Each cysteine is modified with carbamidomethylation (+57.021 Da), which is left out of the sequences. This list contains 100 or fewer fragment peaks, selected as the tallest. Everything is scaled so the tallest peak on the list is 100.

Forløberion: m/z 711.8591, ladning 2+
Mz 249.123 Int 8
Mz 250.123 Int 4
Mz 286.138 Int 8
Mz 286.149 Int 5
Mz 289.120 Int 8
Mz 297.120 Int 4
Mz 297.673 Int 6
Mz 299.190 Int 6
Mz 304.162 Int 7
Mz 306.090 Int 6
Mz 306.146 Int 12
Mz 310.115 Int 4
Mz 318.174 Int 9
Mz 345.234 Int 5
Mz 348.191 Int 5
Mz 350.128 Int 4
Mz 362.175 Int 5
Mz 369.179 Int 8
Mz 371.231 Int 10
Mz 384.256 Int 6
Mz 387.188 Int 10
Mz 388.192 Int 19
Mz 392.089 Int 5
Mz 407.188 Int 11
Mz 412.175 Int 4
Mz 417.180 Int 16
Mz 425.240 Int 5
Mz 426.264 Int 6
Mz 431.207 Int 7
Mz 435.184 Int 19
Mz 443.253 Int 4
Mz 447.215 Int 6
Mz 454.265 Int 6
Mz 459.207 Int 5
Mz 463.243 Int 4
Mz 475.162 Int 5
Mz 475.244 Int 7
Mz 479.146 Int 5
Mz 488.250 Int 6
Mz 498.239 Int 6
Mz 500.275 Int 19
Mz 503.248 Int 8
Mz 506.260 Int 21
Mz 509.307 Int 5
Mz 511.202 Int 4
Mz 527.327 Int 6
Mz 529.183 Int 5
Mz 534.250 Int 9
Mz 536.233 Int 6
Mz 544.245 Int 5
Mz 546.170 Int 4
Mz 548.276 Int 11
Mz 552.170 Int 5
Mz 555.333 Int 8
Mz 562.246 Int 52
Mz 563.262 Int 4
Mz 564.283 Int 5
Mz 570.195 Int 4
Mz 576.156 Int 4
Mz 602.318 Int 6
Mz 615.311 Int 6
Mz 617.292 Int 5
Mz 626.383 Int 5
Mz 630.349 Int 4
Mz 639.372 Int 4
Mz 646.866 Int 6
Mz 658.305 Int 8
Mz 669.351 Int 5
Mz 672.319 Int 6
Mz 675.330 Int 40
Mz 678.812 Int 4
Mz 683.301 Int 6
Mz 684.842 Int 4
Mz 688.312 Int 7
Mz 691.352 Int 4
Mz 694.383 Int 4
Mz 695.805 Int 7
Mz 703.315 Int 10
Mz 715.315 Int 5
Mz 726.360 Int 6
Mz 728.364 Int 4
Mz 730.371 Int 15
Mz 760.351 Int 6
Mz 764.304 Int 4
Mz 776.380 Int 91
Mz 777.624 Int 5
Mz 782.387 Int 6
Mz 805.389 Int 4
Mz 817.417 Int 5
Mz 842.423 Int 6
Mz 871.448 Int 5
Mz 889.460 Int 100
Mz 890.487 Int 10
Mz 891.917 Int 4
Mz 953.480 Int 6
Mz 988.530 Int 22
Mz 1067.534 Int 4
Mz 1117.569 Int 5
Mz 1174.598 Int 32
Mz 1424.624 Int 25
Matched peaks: 318.174 -> y_3; 447.215 -> y_4; 562.246 -> y_5; 675.330 -> y_6; 776.380 -> y_7; 889.460 -> y_8; 988.530 -> y_9; 1117.569 -> y_10; 1174.598 -> y_11; 249.123 -> b_2; 306.146 -> b_3; 435.184 -> b_4; 534.250 -> b_5; 544.245 -> y_5-H2O; 658.305 -> y_6-NH3; 871.448 -> y_8-H2O; 417.180 -> b_4-H2O; 730.371 -> b_7-H2O; 407.188 -> a_4; 506.260 -> a_5; 286.138 -> int. GEV; 387.188 -> int. TGEV; 443.253 -> int. EVLT; 459.207 -> int. TIDE
Peptide call: FTGEVLTIDENGK
Posterior probability: 0.99
PTMs: none
Monoisotopic mass: 1421.7038 Da
Precursor mass error: -0.1 ppm
Intensity explained: 52%
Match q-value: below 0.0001
Protein's organism: Schizosaccharomyces pombe
Residues the ladder does not order: F1-T2, N11-K13

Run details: The sample was obtained from Schizosaccharomyces pombe 927. Proteolytic enzyme: trypsin. Spectrometer: timsTOF Pro.